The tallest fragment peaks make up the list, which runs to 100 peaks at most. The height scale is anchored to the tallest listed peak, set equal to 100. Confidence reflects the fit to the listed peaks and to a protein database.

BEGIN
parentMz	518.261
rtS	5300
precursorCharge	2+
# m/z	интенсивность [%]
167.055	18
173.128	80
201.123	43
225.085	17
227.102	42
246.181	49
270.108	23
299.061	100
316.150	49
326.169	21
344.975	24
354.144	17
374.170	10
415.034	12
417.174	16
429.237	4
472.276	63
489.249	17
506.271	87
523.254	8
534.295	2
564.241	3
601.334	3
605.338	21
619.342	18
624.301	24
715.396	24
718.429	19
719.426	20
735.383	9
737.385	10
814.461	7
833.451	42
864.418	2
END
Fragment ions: 246.181 [y2 +VK]; 472.276 [y4 +PE]; 619.342 [y5 +F]; 270.108 [b2 +[Delta:H(2)C(2)]-QD]; 417.174 [b3 +F]; 564.241 [b4 +F]; 601.334 [y5-H2O]; 864.418 [y7-NH3]
Best hit: [Delta:H(2)C(2)]-QDFFPEVK (90%)
Explained intensity: 20%; Cleavages seen: 4 of 7; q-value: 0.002; From protein: Fibrinogen alpha chain (LOC106578169, A0A1S3N9Y0); Measured neutral mass: 1034.507 Da

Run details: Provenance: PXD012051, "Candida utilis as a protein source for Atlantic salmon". Material from Salmo salar was analysed. Recorded for this sample: material: blood plasma. Protease: trypsin. MS used: Q Exactive.